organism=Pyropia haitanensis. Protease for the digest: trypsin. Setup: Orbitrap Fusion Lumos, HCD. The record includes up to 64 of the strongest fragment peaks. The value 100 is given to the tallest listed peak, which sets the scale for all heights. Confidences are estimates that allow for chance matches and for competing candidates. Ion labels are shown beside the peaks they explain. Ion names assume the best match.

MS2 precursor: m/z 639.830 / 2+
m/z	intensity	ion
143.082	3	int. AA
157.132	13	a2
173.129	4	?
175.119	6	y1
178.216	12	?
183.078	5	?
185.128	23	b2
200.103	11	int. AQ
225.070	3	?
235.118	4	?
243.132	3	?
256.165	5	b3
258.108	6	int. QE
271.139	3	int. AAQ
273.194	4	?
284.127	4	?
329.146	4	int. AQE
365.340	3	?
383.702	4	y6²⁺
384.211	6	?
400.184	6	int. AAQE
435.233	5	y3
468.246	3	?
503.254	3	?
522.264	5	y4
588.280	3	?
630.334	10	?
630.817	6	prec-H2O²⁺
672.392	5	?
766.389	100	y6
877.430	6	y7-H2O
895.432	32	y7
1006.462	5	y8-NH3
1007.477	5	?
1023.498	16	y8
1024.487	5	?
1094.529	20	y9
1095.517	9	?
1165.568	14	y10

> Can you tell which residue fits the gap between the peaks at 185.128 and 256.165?
Difference 71.037, in line with alanine (A) (residue mass 71.037).

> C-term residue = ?
Arginine (R).

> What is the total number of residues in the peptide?
Residues: 11.

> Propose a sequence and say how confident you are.
IAAQEPFSPYR
Confidence: 99%

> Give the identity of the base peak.
m/z 766.389: y6, the last 6 residues (PFSPYR), charge 1+.

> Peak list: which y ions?
y1, y3, y4, y6, y7, y8, y9 and y10.

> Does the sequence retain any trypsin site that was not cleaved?
None present.

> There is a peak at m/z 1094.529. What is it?
The ion at m/z 1094.529 is y9, corresponding to the last 9 residues (AQEPFSPYR), charge 1+.